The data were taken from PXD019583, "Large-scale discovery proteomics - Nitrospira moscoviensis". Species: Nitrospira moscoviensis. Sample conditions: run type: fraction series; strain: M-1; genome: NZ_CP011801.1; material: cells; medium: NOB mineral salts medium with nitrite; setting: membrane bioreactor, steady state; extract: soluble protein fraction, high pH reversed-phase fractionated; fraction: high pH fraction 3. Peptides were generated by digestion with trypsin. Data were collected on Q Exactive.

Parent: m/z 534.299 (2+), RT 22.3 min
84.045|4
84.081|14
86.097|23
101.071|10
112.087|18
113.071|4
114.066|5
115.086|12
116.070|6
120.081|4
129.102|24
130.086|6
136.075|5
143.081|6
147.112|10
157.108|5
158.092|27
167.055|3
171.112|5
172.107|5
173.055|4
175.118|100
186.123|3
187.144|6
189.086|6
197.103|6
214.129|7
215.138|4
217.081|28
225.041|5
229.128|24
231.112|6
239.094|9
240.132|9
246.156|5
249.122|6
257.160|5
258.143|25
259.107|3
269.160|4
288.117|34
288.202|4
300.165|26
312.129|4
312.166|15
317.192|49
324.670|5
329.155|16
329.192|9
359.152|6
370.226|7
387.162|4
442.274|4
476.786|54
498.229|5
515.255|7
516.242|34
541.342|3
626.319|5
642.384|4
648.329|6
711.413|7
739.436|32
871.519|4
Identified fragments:
175.118: y1+
329.192: y3+
442.274: y4+
541.342: y5+
642.384: y6+
739.436: y7+
370.226: y7++
476.786: y9++
173.055: b2+
329.155: b3+
626.319: b6+
157.108: y1-H2O+
158.092: y1-NH3+
214.129: y2-H2O+
312.166: y3-NH3+
312.129: b3-NH3+
86.097: imm(L/I)
112.087: imm(R-NH3)
Hits:
1. DGRPTVIPGR - high
Modifications: none
Monoisotopic mass: 1066.5883 Da
Intensity explained: 42%
Backbone bonds with an ion: 8 of 9
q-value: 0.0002
From protein: Chaperone protein DnaK (dnaK, A0A0K2GIK4)
Position in protein: 21-30
Species: Nitrospira moscoviensis
Neutral mass: 1066.583 Da
Residues the ladder does not order: P8-G9